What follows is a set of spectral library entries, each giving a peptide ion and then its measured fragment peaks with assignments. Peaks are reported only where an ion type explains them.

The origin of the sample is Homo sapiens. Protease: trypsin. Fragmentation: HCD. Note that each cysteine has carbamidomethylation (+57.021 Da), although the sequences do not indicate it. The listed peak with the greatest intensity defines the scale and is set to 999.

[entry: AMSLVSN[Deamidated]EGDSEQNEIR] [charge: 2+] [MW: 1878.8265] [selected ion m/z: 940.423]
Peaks
173.129:198 [internal SL-CO]
175.090:244 [a2]
175.119:261 [y1]
187.107:46 [internal VS]
201.123:257 [internal SL]
203.066:30 [internal SN[Deamidated]]
203.085:364 [b2]
217.083:25 [internal SE]
219.080:40 [internal MS]
272.106:662 [b3-H2O]
282.181:74 [internal SLV-H2O]
288.202:171 [y2]
290.117:505 [b3]
300.191:200 [internal SLV]
314.153:92 [internal MSL-H2O]
332.107:29 [internal SN[Deamidated]E]
332.163:28 [internal MSL]
375.205:162 [a4]
385.190:648 [b4-H2O]
403.200:327 [b4]
417.247:68 [y3]
431.229:34 [internal MSLV]
474.272:156 [a5]
484.257:99 [b5-H2O]
502.267:114 [b5]
531.287:87 [y4]
571.288:72 [b6-H2O]
589.304:37 [b6]
659.345:122 [y5]
689.787:118 [y12^2+]
730.323:29 [y13-H2O^2+]
730.818:36 [y13-NH3^2+]
739.314:25 [y13^2+]
788.390:86 [y6]
830.874:22 [y15-NH3^2+]
875.421:358 [y7]
990.442:90 [y8]
1047.472:577 [y9]
1176.514:209 [y10]
1291.535:409 [y11]
1360.544:84 [y12-H2O]
1361.537:93 [y12-NH3]
1378.571:999 [y12]
1477.642:189 [y13]
Confidence in the match: very strong, 99%